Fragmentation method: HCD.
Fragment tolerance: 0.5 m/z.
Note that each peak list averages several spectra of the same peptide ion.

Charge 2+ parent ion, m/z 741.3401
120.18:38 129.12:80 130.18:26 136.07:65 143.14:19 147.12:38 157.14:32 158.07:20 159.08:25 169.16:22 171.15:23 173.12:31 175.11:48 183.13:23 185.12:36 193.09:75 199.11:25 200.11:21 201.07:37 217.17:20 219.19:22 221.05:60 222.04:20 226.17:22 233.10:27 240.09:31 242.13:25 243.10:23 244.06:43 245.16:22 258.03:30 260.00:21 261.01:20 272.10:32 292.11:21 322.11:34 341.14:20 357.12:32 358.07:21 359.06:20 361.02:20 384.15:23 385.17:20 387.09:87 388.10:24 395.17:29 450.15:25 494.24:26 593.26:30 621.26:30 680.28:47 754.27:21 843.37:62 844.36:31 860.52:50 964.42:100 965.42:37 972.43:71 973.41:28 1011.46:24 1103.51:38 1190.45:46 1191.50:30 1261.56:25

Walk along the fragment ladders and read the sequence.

The precursor, m/z 741.3401 with charge state 2+, has neutral mass 1480.666 Da.

y series from the C-terminal end, starting value H2O + H+ (19.018):
y1 175.11: +156.09 = R
y3 395.17: +220.06 = maybe G + Y; order not shown
y4 494.24: +99.07 = V
y5 593.26: +99.02 = V
y6 680.28: +87.02 = S
y7 843.37: +163.09 = Y
y8 972.43: +129.06 = E
y9 1103.51: +131.08 = M
y10 1190.45: +86.94 = S
y11 1261.56: +71.11 = A
From the end of the y ladder to the whole peptide (MH+): 220.11 = maybe G + Y; order not shown

b ions: N-terminus first, starting mass one proton (1.007):
b2 221.05: +220.04 = maybe G + Y; order not shown
b3 292.11: +71.06 = A

Reading, N- to C-terminus: {220.04}ASMEYSVV{220.06}R (unresolved stretches are given as masses).

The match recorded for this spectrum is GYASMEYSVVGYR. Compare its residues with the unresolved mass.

Gap 220.04 -> GY (220.085)
Gap 220.06 -> GY (220.085)
Its calculated mass is 1480.666 Da, and the precursor gives 1480.666.

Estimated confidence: confident, 99%
Matched peaks: a2 at 193.09; y8 at 972.43; imm(Y) at 136.07; y7 at 843.37; b2 at 221.05; y1 at 175.11; y6 at 680.28; y10 at 1190.45; y9 at 1103.51; y1-H2O at 157.14; y7 13C at 844.36; y5 at 593.26; b6-H2O at 621.26; y10 13C at 1191.50; y3 at 395.17; y8 13C at 973.41; y4 at 494.24; y11 at 1261.56; b3 at 292.11; b4-H2O at 361.02; y6++ at 341.14